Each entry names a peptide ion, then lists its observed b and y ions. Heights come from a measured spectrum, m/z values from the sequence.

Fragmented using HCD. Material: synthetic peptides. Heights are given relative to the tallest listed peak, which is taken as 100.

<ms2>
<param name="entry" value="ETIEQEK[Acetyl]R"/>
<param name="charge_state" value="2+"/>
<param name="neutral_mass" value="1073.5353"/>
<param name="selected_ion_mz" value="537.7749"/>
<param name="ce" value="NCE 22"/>
<peakList>
  <Peak mz="175.119" intensity="29" ann="y1"/>
  <Peak mz="231.098" intensity="27" ann="b2"/>
  <Peak mz="301.666" intensity="5" ann="y4++"/>
  <Peak mz="344.182" intensity="10" ann="b3"/>
  <Peak mz="345.224" intensity="32" ann="y2"/>
  <Peak mz="366.188" intensity="30" ann="y5++"/>
  <Peak mz="422.730" intensity="67" ann="y6++"/>
  <Peak mz="474.267" intensity="72" ann="y3"/>
  <Peak mz="601.283" intensity="4" ann="b5"/>
  <Peak mz="602.326" intensity="100" ann="y4"/>
  <Peak mz="730.325" intensity="3" ann="b6"/>
  <Peak mz="731.368" intensity="98" ann="y5"/>
  <Peak mz="844.452" intensity="34" ann="y6"/>
  <Peak mz="900.431" intensity="2" ann="b7"/>
  <Peak mz="945.500" intensity="1" ann="y7"/>
</peakList>
</ms2>

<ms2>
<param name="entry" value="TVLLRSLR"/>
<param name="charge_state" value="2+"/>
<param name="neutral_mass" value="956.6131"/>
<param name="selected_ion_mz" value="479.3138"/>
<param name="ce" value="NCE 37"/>
<peakList>
  <Peak mz="175.119" intensity="96" ann="y1"/>
  <Peak mz="201.123" intensity="100" ann="b2"/>
  <Peak mz="266.172" intensity="6" ann="y4++"/>
  <Peak mz="288.203" intensity="8" ann="y2"/>
  <Peak mz="314.207" intensity="22" ann="b3"/>
  <Peak mz="322.714" intensity="8" ann="y5++"/>
  <Peak mz="375.235" intensity="36" ann="y3"/>
  <Peak mz="379.256" intensity="24" ann="y6++"/>
  <Peak mz="428.790" intensity="16" ann="y7++"/>
  <Peak mz="531.336" intensity="6" ann="y4"/>
  <Peak mz="583.393" intensity="20" ann="b5"/>
  <Peak mz="644.420" intensity="10" ann="y5"/>
  <Peak mz="670.425" intensity="22" ann="b6"/>
  <Peak mz="757.504" intensity="20" ann="y6"/>
  <Peak mz="783.509" intensity="18" ann="b7"/>
</peakList>
</ms2>

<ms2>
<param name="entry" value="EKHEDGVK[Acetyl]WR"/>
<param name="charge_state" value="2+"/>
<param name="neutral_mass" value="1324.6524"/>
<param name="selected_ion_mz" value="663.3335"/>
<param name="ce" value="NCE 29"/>
<peakList>
  <Peak mz="175.119" intensity="5" ann="y1"/>
  <Peak mz="258.145" intensity="5" ann="b2"/>
  <Peak mz="361.198" intensity="3" ann="y2"/>
  <Peak mz="395.204" intensity="4" ann="b3"/>
  <Peak mz="524.246" intensity="4" ann="b4"/>
  <Peak mz="531.304" intensity="9" ann="y3"/>
  <Peak mz="534.765" intensity="100" ann="y8++"/>
  <Peak mz="598.812" intensity="10" ann="y9++"/>
  <Peak mz="630.372" intensity="1" ann="y4"/>
  <Peak mz="639.273" intensity="5" ann="b5"/>
  <Peak mz="687.394" intensity="23" ann="y5"/>
  <Peak mz="795.363" intensity="2" ann="b7"/>
  <Peak mz="802.421" intensity="22" ann="y6"/>
  <Peak mz="931.463" intensity="38" ann="y7"/>
  <Peak mz="1068.522" intensity="18" ann="y8"/>
</peakList>
</ms2>

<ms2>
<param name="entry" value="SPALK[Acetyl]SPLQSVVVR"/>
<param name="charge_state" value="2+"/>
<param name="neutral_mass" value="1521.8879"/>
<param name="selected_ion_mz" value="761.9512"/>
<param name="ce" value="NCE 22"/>
<peakList>
  <Peak mz="175.119" intensity="7" ann="y1"/>
  <Peak mz="185.092" intensity="2" ann="b2"/>
  <Peak mz="256.129" intensity="15" ann="b3"/>
  <Peak mz="274.187" intensity="6" ann="y2"/>
  <Peak mz="369.213" intensity="19" ann="b4"/>
  <Peak mz="373.256" intensity="8" ann="y3"/>
  <Peak mz="472.324" intensity="1" ann="y4"/>
  <Peak mz="539.319" intensity="55" ann="b5"/>
  <Peak mz="559.356" intensity="8" ann="y5"/>
  <Peak mz="577.848" intensity="2" ann="y10++"/>
  <Peak mz="626.351" intensity="34" ann="b6"/>
  <Peak mz="634.390" intensity="22" ann="y11++"/>
  <Peak mz="669.909" intensity="14" ann="y12++"/>
  <Peak mz="687.415" intensity="6" ann="y6"/>
  <Peak mz="718.435" intensity="9" ann="y13++"/>
  <Peak mz="836.488" intensity="2" ann="b8"/>
  <Peak mz="897.552" intensity="61" ann="y8"/>
  <Peak mz="964.546" intensity="6" ann="b9"/>
  <Peak mz="984.584" intensity="100" ann="y9"/>
  <Peak mz="1150.647" intensity="5" ann="b11"/>
  <Peak mz="1154.689" intensity="47" ann="y10"/>
  <Peak mz="1249.715" intensity="2" ann="b12"/>
  <Peak mz="1267.773" intensity="10" ann="y11"/>
  <Peak mz="1338.810" intensity="6" ann="y12"/>
  <Peak mz="1348.783" intensity="6" ann="b13"/>
</peakList>
</ms2>

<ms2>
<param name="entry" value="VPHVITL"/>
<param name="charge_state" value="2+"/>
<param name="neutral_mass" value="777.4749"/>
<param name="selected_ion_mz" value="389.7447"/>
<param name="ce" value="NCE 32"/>
<peakList>
  <Peak mz="132.102" intensity="68" ann="y1"/>
  <Peak mz="197.128" intensity="7" ann="b2"/>
  <Peak mz="233.150" intensity="44" ann="y2"/>
  <Peak mz="324.197" intensity="2" ann="b6++"/>
  <Peak mz="334.187" intensity="100" ann="b3"/>
  <Peak mz="433.256" intensity="73" ann="b4"/>
  <Peak mz="546.340" intensity="25" ann="b5"/>
  <Peak mz="582.361" intensity="2" ann="y5"/>
  <Peak mz="647.388" intensity="5" ann="b6"/>
  <Peak mz="679.414" intensity="4" ann="y6"/>
</peakList>
</ms2>

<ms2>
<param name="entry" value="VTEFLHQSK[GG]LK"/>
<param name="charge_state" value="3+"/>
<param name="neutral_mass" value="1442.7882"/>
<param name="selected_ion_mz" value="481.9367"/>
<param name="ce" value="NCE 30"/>
<peakList>
  <Peak mz="147.113" intensity="10" ann="y1"/>
  <Peak mz="201.123" intensity="16" ann="b2"/>
  <Peak mz="260.197" intensity="6" ann="y2"/>
  <Peak mz="427.746" intensity="28" ann="y6++"/>
  <Peak mz="484.288" intensity="15" ann="y7++"/>
  <Peak mz="502.335" intensity="4" ann="y3"/>
  <Peak mz="557.822" intensity="29" ann="y8++"/>
  <Peak mz="589.367" intensity="17" ann="y4"/>
  <Peak mz="592.807" intensity="4" ann="b9++"/>
  <Peak mz="622.343" intensity="44" ann="y9++"/>
  <Peak mz="649.349" intensity="1" ann="b10++"/>
  <Peak mz="672.867" intensity="100" ann="y10++"/>
  <Peak mz="717.425" intensity="24" ann="y5"/>
  <Peak mz="854.484" intensity="28" ann="y6"/>
  <Peak mz="967.568" intensity="7" ann="y7"/>
  <Peak mz="1114.637" intensity="3" ann="y8"/>
</peakList>
</ms2>

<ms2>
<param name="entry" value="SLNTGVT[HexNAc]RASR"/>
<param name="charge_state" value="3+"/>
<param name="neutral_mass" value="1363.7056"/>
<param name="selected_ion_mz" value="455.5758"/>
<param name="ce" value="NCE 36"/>
<peakList>
  <Peak mz="175.119" intensity="22" ann="y1"/>
  <Peak mz="201.123" intensity="31" ann="b2"/>
  <Peak mz="262.151" intensity="2" ann="y2"/>
  <Peak mz="315.166" intensity="5" ann="b3"/>
  <Peak mz="333.188" intensity="6" ann="y3"/>
  <Peak mz="416.214" intensity="1" ann="b4"/>
  <Peak mz="446.746" intensity="2" ann="y6++"/>
  <Peak mz="475.257" intensity="19" ann="y7++"/>
  <Peak mz="516.770" intensity="4" ann="b8++"/>
  <Peak mz="525.781" intensity="31" ann="y8++"/>
  <Peak mz="582.802" intensity="100" ann="y9++"/>
  <Peak mz="639.344" intensity="2" ann="y10++"/>
</peakList>
</ms2>

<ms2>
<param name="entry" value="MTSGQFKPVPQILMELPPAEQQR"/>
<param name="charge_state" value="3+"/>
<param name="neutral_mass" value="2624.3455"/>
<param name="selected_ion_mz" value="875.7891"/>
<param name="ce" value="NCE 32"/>
<peakList>
  <Peak mz="175.119" intensity="3" ann="y1"/>
  <Peak mz="233.095" intensity="6" ann="b2"/>
  <Peak mz="364.688" intensity="5" ann="y6++"/>
  <Peak mz="413.214" intensity="25" ann="y7++"/>
  <Peak mz="431.236" intensity="3" ann="y3"/>
  <Peak mz="505.208" intensity="2" ann="b5"/>
  <Peak mz="560.279" intensity="2" ann="y4"/>
  <Peak mz="601.305" intensity="11" ann="b11++"/>
  <Peak mz="631.316" intensity="3" ann="y5"/>
  <Peak mz="652.276" intensity="3" ann="b6"/>
  <Peak mz="657.847" intensity="12" ann="b12++"/>
  <Peak mz="714.389" intensity="5" ann="b13++"/>
  <Peak mz="728.369" intensity="14" ann="y6"/>
  <Peak mz="779.910" intensity="1" ann="b14++"/>
  <Peak mz="780.371" intensity="3" ann="b7"/>
  <Peak mz="825.421" intensity="100" ann="y7"/>
  <Peak mz="844.431" intensity="2" ann="b15++"/>
  <Peak mz="938.505" intensity="12" ann="y8"/>
  <Peak mz="976.492" intensity="13" ann="b9"/>
  <Peak mz="1067.548" intensity="9" ann="y9"/>
  <Peak mz="1198.589" intensity="8" ann="y10"/>
  <Peak mz="1201.603" intensity="6" ann="b11"/>
  <Peak mz="1311.673" intensity="4" ann="y11"/>
  <Peak mz="1314.688" intensity="4" ann="b12"/>
  <Peak mz="1427.771" intensity="2" ann="b13"/>
</peakList>
</ms2>

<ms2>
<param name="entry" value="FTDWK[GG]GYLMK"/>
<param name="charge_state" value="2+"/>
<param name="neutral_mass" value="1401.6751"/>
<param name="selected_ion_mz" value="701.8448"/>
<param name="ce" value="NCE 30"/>
<peakList>
  <Peak mz="147.113" intensity="65" ann="y1"/>
  <Peak mz="249.123" intensity="38" ann="b2"/>
  <Peak mz="278.153" intensity="49" ann="y2"/>
  <Peak mz="364.150" intensity="36" ann="b3"/>
  <Peak mz="391.237" intensity="25" ann="y3"/>
  <Peak mz="520.273" intensity="44" ann="y7++"/>
  <Peak mz="577.787" intensity="22" ann="y8++"/>
  <Peak mz="611.322" intensity="100" ann="y5"/>
  <Peak mz="628.311" intensity="28" ann="y9++"/>
  <Peak mz="853.460" intensity="62" ann="y6"/>
  <Peak mz="1039.539" intensity="45" ann="y7"/>
  <Peak mz="1154.566" intensity="100" ann="y8"/>
  <Peak mz="1255.614" intensity="25" ann="y9"/>
</peakList>
</ms2>

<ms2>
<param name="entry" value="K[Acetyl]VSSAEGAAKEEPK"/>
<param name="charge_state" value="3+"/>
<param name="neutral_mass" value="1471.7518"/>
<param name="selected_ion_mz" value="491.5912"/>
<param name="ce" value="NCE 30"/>
<peakList>
  <Peak mz="147.113" intensity="6" ann="y1"/>
  <Peak mz="244.166" intensity="31" ann="y2"/>
  <Peak mz="270.181" intensity="14" ann="b2"/>
  <Peak mz="351.195" intensity="2" ann="y6++"/>
  <Peak mz="357.213" intensity="5" ann="b3"/>
  <Peak mz="373.208" intensity="3" ann="y3"/>
  <Peak mz="386.714" intensity="2" ann="y7++"/>
  <Peak mz="415.224" intensity="8" ann="y8++"/>
  <Peak mz="479.746" intensity="5" ann="y9++"/>
  <Peak mz="502.251" intensity="4" ann="y4"/>
  <Peak mz="515.264" intensity="14" ann="y10++"/>
  <Peak mz="550.783" intensity="1" ann="b11++"/>
  <Peak mz="558.780" intensity="13" ann="y11++"/>
  <Peak mz="602.296" intensity="100" ann="y12++"/>
  <Peak mz="615.304" intensity="3" ann="b12++"/>
  <Peak mz="630.346" intensity="5" ann="y5"/>
  <Peak mz="651.830" intensity="18" ann="y13++"/>
  <Peak mz="701.383" intensity="11" ann="y6"/>
  <Peak mz="772.420" intensity="3" ann="y7"/>
  <Peak mz="829.441" intensity="16" ann="y8"/>
  <Peak mz="958.484" intensity="6" ann="y9"/>
  <Peak mz="1029.521" intensity="3" ann="y10"/>
</peakList>
</ms2>

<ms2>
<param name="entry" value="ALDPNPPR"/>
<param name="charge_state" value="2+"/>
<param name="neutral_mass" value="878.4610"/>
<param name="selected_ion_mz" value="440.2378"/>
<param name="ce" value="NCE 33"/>
<peakList>
  <Peak mz="175.119" intensity="30" ann="y1"/>
  <Peak mz="185.128" intensity="18" ann="b2"/>
  <Peak mz="272.172" intensity="5" ann="y2"/>
  <Peak mz="290.664" intensity="17" ann="y5++"/>
  <Peak mz="300.155" intensity="6" ann="b3"/>
  <Peak mz="369.224" intensity="37" ann="y3"/>
  <Peak mz="483.267" intensity="12" ann="y4"/>
  <Peak mz="580.320" intensity="100" ann="y5"/>
  <Peak mz="695.347" intensity="22" ann="y6"/>
</peakList>
</ms2>

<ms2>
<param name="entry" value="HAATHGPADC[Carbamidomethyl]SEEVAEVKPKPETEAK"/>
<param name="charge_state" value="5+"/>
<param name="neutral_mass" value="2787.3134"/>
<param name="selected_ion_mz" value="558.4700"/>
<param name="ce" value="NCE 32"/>
<peakList>
  <Peak mz="147.113" intensity="12" ann="y1"/>
  <Peak mz="209.103" intensity="17" ann="b2"/>
  <Peak mz="218.150" intensity="26" ann="y2"/>
  <Peak mz="259.627" intensity="8" ann="b5++"/>
  <Peak mz="280.140" intensity="3" ann="b3"/>
  <Peak mz="288.138" intensity="10" ann="b6++"/>
  <Peak mz="336.664" intensity="4" ann="b7++"/>
  <Peak mz="337.671" intensity="10" ann="y6++"/>
  <Peak mz="340.143" intensity="3" ann="b10+++"/>
  <Peak mz="347.193" intensity="2" ann="y3"/>
  <Peak mz="372.183" intensity="18" ann="b8++"/>
  <Peak mz="376.220" intensity="3" ann="y10+++"/>
  <Peak mz="381.188" intensity="6" ann="b4"/>
  <Peak mz="419.235" intensity="2" ann="y11+++"/>
  <Peak mz="429.696" intensity="52" ann="b9++"/>
  <Peak mz="442.914" intensity="12" ann="y12+++"/>
  <Peak mz="448.240" intensity="9" ann="y4"/>
  <Peak mz="450.245" intensity="9" ann="y8++"/>
  <Peak mz="475.936" intensity="5" ann="y13+++"/>
  <Peak mz="509.712" intensity="46" ann="b10++"/>
  <Peak mz="514.293" intensity="18" ann="y9++"/>
  <Peak mz="518.247" intensity="12" ann="b5"/>
  <Peak mz="553.228" intensity="37" ann="b11++"/>
  <Peak mz="563.827" intensity="19" ann="y10++"/>
  <Peak mz="575.268" intensity="10" ann="b6"/>
  <Peak mz="577.283" intensity="2" ann="y5"/>
  <Peak mz="617.749" intensity="69" ann="b12++"/>
  <Peak mz="628.348" intensity="22" ann="y11++"/>
  <Peak mz="644.319" intensity="2" ann="y17+++"/>
  <Peak mz="663.867" intensity="100" ann="y12++"/>
  <Peak mz="674.336" intensity="33" ann="y6"/>
  <Peak mz="682.270" intensity="89" ann="b13++"/>
  <Peak mz="713.401" intensity="38" ann="y13++"/>
  <Peak mz="731.804" intensity="10" ann="b14++"/>
  <Peak mz="743.358" intensity="4" ann="b8"/>
  <Peak mz="767.323" intensity="3" ann="b15++"/>
  <Peak mz="777.922" intensity="27" ann="y14++"/>
  <Peak mz="802.430" intensity="3" ann="y7"/>
  <Peak mz="831.844" intensity="2" ann="b16++"/>
  <Peak mz="842.444" intensity="8" ann="y15++"/>
  <Peak mz="858.385" intensity="8" ann="b9"/>
  <Peak mz="885.960" intensity="3" ann="y16++"/>
  <Peak mz="899.483" intensity="64" ann="y8"/>
  <Peak mz="1018.416" intensity="2" ann="b10"/>
  <Peak mz="1027.578" intensity="9" ann="y9"/>
  <Peak mz="1126.647" intensity="3" ann="y10"/>
  <Peak mz="1326.726" intensity="1" ann="y12"/>
</peakList>
</ms2>

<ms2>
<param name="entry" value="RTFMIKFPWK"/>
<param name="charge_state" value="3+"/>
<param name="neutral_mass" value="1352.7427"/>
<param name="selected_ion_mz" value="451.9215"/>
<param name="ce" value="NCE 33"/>
<peakList>
  <Peak mz="147.113" intensity="31" ann="y1"/>
  <Peak mz="215.626" intensity="2" ann="y3++"/>
  <Peak mz="258.156" intensity="11" ann="b2"/>
  <Peak mz="333.192" intensity="29" ann="y2"/>
  <Peak mz="353.208" intensity="4" ann="y5++"/>
  <Peak mz="405.224" intensity="68" ann="b3"/>
  <Peak mz="430.245" intensity="82" ann="y3"/>
  <Peak mz="462.760" intensity="14" ann="b7++"/>
  <Peak mz="511.286" intensity="7" ann="b8++"/>
  <Peak mz="536.265" intensity="100" ann="b4"/>
  <Peak mz="577.313" intensity="50" ann="y4"/>
  <Peak mz="604.326" intensity="5" ann="b9++"/>
  <Peak mz="649.349" intensity="49" ann="b5"/>
  <Peak mz="705.408" intensity="21" ann="y5"/>
  <Peak mz="777.444" intensity="26" ann="b6"/>
  <Peak mz="818.492" intensity="6" ann="y6"/>
  <Peak mz="924.512" intensity="12" ann="b7"/>
</peakList>
</ms2>